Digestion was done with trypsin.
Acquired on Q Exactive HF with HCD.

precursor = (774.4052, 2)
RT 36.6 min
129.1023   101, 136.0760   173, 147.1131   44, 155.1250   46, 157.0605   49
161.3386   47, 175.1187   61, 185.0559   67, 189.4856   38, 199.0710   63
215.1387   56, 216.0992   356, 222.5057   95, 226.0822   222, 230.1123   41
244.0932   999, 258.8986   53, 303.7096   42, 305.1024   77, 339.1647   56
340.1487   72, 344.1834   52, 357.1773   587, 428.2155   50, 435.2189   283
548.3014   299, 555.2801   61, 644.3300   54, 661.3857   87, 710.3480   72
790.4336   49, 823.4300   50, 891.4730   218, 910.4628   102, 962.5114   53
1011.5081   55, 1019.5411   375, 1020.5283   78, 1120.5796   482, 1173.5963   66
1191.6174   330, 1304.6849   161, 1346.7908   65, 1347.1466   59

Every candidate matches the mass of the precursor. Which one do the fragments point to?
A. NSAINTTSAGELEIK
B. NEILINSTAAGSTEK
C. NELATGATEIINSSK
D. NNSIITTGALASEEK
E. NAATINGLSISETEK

Answer: C
Matches among the b and y ions: 1 for A, 5 for B, 14 for C, 1 for D and 1 for E.

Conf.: secure, 99%
Interpreted peaks: y1-H2O (129.1023) | y1 (147.1131) | a2 (216.0992) | b2-H2O (226.0822) | int ATG (230.1123) | b2 (244.0932) | b3-H2O (339.1647) | b3-NH3 (340.1487) | int TEI (344.1834) | b3 (357.1773) | b4 (428.2155) | y4 (435.2189) | y5 (548.3014) | y6 (661.3857) | y7 (790.4336) | y8 (891.4730) | y9 (962.5114) | y10 (1019.5411) | y11 (1120.5796) | y12-H2O (1173.5963) | y12 (1191.6174) | y13 (1304.6849)